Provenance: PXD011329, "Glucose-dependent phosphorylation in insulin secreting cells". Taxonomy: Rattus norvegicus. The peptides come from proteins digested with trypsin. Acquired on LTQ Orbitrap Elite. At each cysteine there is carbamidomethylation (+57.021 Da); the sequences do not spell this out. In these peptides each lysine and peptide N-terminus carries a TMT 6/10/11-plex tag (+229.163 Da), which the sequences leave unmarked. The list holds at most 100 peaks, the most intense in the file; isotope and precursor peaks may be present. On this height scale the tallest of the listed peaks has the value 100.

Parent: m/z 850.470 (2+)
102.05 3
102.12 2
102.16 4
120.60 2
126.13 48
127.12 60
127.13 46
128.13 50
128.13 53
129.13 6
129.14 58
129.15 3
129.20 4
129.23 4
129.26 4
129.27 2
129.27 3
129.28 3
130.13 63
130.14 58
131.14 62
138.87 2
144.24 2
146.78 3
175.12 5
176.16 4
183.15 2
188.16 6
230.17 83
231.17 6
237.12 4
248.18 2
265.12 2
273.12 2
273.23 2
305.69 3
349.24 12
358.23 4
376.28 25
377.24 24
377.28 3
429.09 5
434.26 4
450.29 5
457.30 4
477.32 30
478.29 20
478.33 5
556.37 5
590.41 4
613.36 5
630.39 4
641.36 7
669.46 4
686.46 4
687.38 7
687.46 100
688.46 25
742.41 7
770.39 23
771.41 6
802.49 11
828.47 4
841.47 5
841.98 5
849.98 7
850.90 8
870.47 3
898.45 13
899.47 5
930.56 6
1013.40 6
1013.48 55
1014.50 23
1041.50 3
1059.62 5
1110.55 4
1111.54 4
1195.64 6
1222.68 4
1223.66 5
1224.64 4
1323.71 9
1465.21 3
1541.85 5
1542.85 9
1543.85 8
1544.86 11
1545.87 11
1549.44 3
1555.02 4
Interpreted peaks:
376.28: y1 +K
477.32: y2 +T
590.41: y3 +I
687.46: y4 +P
802.49: y5 +D
1323.71: y9
377.24: b1 +F
478.29: b2 +T
770.39: b4 +YE
898.45: b5 +Q
1013.48: b6 +D
349.24: a1
450.29: a2
613.36: a3
841.47: precursor-H2O(2+)
237.12: internal TY-CO
265.12: internal TY
230.17: intact tag
126.13: reporter ion
127.12: reporter ion
127.13: reporter ion
128.13: reporter ion
128.13: reporter ion
129.13: reporter ion
129.14: reporter ion
130.13: reporter ion
130.14: reporter ion
131.14: reporter ion
231.17: intact tag iso1
377.28: y1 iso1
478.33: y2 iso1
688.46: y4 iso1
841.98: precursor-H2O(2+) iso1
First choice: FTYEQDPITK [confident, 99%]
Bond coverage: 8 of 9
Measured neutral mass: 1698.925 Da
Residues the ladder does not order: Y3-E4